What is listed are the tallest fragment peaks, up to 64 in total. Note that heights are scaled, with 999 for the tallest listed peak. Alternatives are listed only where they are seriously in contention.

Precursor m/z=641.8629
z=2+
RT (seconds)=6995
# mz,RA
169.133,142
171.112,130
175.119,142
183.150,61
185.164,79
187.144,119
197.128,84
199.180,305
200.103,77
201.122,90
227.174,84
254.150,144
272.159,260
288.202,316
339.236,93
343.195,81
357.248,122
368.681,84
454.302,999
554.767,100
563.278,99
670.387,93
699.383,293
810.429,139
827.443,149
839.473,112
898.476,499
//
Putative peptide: IGTLAQMNPPLK (0.99)
Modified residues: none; Formula: C57H99N15O16S; Monoisotopic mass: 1281.7115 Da; Explained intensity: 58%; Cleavages seen: 7 of 11; Order not fixed by the main ion series: I1-G2, M7-N8, P10-K12
Assignments:
y3: 357.248
y4: 454.302
y6: 699.383
y7: 827.443
y8: 898.476
b2: 171.112
b3: 272.159
y3-H2O: 339.236
b3-H2O: 254.150
internal-AQ: 200.103
internal-GTLA: 343.195

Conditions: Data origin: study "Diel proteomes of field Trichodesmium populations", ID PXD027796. Field populations of the nitrogen-fixing cyanobacterium Trichodesmium were sampled over a diel cycle in the subtropical Atlantic to follow day-night oscillations of the proteome. Colonies were collected in biological triplicate at several time points, and the study asks how photosynthesis and nitrogen fixation can occur together during the day. Conditions of this sample: organism: Trichodesmium; material: colonies of mixed morphology; setting: open ocean surface, subtropical Atlantic; extract: SDS protein extract, tryptic digest. The protein sample was treated with trypsin for digestion. The mass spectrometer was Q Exactive HF.